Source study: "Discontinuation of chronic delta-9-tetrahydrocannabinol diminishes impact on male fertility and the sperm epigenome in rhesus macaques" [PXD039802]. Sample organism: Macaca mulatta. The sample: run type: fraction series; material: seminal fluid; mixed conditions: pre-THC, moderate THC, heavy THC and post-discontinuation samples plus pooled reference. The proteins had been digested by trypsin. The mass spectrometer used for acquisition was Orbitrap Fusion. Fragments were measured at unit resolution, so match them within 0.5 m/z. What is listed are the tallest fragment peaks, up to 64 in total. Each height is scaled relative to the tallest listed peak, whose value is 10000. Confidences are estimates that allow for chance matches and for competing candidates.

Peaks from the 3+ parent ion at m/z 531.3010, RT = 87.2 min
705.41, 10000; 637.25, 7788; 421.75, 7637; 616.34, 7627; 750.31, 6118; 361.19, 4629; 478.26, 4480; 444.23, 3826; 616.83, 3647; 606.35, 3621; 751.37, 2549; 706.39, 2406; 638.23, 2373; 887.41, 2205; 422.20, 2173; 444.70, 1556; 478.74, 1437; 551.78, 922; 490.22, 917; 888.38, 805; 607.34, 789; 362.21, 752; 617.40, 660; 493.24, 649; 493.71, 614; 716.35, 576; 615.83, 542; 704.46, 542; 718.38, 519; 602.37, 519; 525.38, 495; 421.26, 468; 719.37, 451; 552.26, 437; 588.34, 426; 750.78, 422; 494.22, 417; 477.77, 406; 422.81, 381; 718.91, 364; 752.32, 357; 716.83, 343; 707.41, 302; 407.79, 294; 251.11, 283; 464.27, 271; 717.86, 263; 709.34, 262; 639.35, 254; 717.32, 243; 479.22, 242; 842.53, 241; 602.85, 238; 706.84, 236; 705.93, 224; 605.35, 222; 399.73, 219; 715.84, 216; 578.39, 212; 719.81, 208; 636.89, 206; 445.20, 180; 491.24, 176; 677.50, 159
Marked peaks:
- 361.19: y2 +WR
- 490.22: y3 +E
- 637.25: y4 +F
- 750.31: y5 +L
- 887.41: y6 +H
- 444.23: y6²⁺
- 493.71: y7²⁺ +V
- 493.24: b2 +[TMTpro]-TS
- 606.35: b3 +I
- 705.41: b4 +V
- 842.53: b5 +H
- 421.75: b5²⁺
- 478.26: b6²⁺ +L
- 551.78: b7²⁺ +F
- 616.34: b8²⁺ +E
- 709.34: b9²⁺ +W
- 588.34: b3-H2O
- 578.39: a3
- 362.21: y2 13C
- 491.24: y3 13C
- 638.23: y4 13C
- 888.38: y6 13C
Hits:
#1 [TMTpro]-TSIVHLFEWR - 99%
Modifications: a TMTpro tag on the N-terminus | Calculated monoisotopic mass: 1590.8843 Da | Bond coverage: 8 of 9 | Residues the ladder does not order: T1-S2